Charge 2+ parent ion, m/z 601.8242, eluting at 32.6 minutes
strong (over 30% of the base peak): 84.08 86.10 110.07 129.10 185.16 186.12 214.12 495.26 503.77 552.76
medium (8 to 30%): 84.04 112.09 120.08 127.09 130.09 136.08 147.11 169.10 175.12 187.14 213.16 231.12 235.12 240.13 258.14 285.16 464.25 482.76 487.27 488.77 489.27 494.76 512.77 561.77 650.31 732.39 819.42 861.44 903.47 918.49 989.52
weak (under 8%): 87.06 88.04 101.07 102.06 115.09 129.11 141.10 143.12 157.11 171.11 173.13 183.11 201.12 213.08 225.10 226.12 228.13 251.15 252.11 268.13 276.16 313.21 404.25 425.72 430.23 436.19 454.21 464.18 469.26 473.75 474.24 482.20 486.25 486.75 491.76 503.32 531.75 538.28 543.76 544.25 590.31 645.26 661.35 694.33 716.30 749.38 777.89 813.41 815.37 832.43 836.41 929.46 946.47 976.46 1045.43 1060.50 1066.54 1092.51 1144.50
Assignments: y1 (147.11); y4 (489.27); y5 (590.31); y6 (661.35); y7 (732.39); y8 (819.42); y9 (918.49); y10 (989.52); y10 2+ (495.26); b2 (214.12); b3 (285.16); y1-H2O (129.10); y1-NH3 (130.09); y10-H2O 2+ (486.25); y10-NH3 2+ (486.75); b3-NH3 (268.13); a1 (87.06); a2 (186.12); AVS-H2O internal (240.13); AVS internal (258.14); E-H2O immonium (84.04); K-NH3 immonium (84.08); E immonium (102.06)
Leading candidate: NVAVSAATNEVK
Chance of being right: 95%
Other possibilities: nothing close
Modifications: none | Formula: C50H87N15O19 | Precursor error: +3.0 ppm | Share of listed intensity explained: 34% | Cleavages seen: 8 of 11 | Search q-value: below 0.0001 | Protein: Uncharacterized protein (DPMN_145644, A0A9D4J1D9) | Organism: Dreissena polymorpha | Precursor neutral mass: 1201.634 Da

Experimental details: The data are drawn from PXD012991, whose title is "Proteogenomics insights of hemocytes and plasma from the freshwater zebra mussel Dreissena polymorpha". The sample was sourced from Dreissena polymorpha. Protease: trypsin. The mass spectrometer was Q Exactive.